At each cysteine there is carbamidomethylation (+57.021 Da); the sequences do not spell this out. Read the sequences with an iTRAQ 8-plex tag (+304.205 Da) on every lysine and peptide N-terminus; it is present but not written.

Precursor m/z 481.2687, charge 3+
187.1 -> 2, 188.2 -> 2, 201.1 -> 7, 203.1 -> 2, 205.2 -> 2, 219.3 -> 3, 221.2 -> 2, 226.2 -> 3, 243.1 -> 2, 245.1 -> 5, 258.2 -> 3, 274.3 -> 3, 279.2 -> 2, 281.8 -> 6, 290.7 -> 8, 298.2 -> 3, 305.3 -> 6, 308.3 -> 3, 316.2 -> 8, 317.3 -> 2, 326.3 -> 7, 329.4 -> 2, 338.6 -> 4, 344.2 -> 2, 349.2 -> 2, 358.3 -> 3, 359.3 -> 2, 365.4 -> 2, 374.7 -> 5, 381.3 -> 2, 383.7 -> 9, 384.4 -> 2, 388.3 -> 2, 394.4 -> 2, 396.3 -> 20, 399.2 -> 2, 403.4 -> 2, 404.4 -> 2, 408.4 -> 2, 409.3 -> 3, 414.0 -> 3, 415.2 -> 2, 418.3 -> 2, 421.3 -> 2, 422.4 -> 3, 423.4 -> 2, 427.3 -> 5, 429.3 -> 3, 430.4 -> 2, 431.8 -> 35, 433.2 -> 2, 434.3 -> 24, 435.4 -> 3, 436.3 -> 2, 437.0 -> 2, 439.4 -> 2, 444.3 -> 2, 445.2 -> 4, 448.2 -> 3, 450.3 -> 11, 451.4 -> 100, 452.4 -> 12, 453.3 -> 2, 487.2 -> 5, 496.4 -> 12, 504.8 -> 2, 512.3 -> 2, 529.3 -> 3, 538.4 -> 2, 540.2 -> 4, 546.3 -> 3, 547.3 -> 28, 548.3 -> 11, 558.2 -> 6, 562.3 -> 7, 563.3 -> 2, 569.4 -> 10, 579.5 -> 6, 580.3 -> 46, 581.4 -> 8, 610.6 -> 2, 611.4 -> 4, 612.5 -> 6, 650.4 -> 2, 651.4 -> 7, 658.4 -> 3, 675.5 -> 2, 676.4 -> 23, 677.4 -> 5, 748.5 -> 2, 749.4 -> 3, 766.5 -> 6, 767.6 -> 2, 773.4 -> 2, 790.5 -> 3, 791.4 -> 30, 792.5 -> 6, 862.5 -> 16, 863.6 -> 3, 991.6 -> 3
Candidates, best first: {"ELEDAEK": "85%", "EIEDAEK": "10%"}
The sequence fits with Ile and with Leu.
Mods: only the fixed ones
Formula: C48[13C]14H104N14[15N]2O22
Precursor error: -5.5 ppm
Intensity explained: 63%
Cleavages seen: 6 of 6
Neutral mass: 1440.784 Da
Peaks accounted for, assuming the first:
y1 451.4
y2 580.3
y2^2 290.7
y3 651.4
y4 766.5
y4^2 383.7
y6^2 504.8
b1 434.3
b2 547.3
b3 676.4
b4 791.4
b4^2 396.3
b5 862.5
b5^2 431.8
y2-18 562.3
b3-18 658.4
b1 iso1 435.4
y1 iso1 452.4
b2 iso1 548.3
y2 iso1 581.4
b3 iso1 677.4
y4 iso1 767.6
b4 iso1 792.5
b5 iso1 863.6

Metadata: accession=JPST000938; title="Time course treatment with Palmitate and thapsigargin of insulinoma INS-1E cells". Species: Rattus rattus. The digestion used trypsin. For these measurements the instrument was LTQ Orbitrap Velos and fragmentation was done by CID. The fragment scans are low resolution (about ±0.5 m/z).